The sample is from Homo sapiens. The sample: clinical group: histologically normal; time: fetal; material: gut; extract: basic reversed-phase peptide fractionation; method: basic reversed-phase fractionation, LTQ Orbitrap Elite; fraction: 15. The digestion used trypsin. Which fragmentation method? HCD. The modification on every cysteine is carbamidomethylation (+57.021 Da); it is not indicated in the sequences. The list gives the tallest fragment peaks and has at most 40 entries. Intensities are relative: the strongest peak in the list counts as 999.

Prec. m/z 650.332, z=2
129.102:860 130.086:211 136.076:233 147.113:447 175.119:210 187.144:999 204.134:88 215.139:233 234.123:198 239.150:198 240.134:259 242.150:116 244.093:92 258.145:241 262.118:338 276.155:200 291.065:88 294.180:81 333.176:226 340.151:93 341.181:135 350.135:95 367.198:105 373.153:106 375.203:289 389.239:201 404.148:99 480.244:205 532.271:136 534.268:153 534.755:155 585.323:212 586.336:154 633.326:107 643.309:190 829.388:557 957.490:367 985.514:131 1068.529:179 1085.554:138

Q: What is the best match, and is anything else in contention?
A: TLQKGEYFGEK (confident)

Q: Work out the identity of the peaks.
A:
y1-H2O 129.10
y1-NH3 130.09
imm(Y) 136.08
y1 147.11
a2 187.14
b2 215.14
int LQ 242.15
y2-H2O 258.15
y2 276.16
y3 333.18
int GEY 350.14
y4 480.24
y9-NH3(2+) 534.76
y5 643.31

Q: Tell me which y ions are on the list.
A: y1, y2, y3, y4 and y5.

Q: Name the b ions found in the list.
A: b2.

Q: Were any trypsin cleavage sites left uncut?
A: Cleavage was missed after K4, for a total of 1.